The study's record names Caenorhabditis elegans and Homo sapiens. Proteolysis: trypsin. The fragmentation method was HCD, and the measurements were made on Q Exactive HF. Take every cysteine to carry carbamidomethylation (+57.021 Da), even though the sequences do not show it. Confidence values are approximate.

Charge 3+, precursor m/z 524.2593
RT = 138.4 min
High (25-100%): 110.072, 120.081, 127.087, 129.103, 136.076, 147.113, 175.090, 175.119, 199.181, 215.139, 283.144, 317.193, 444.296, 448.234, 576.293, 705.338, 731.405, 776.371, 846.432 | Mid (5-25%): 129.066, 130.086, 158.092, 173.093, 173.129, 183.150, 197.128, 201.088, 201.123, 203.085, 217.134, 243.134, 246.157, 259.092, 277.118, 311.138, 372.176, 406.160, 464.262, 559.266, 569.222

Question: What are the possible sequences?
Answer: YFEELIAEQMAAR
How sure: 99%

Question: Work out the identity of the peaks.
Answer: Imm-F 120.081; Imm-Y 136.076; y1-NH3 158.092; int(AE-CO) 173.093; int(MA-CO) 175.090; y1 175.119; int(AE) 201.088; int(MA) 203.085; int(EL-CO) 215.139; int(EL) 243.134; y2 246.157; int(EE) 259.092; int(FE) 277.118; a2 283.144; b2 311.138; y3 317.193; int(EEL) 372.176; int(FEE) 406.160; y4 448.234; y5-NH3 559.266; b4 569.222; y5 576.293; y6 705.338; y7 776.371

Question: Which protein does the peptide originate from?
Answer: ENhancer of Uncoordination (enu-3.2, Q18507, Caenorhabditis elegans), residues 141 to 153 (other genes whose proteins hold it: 3).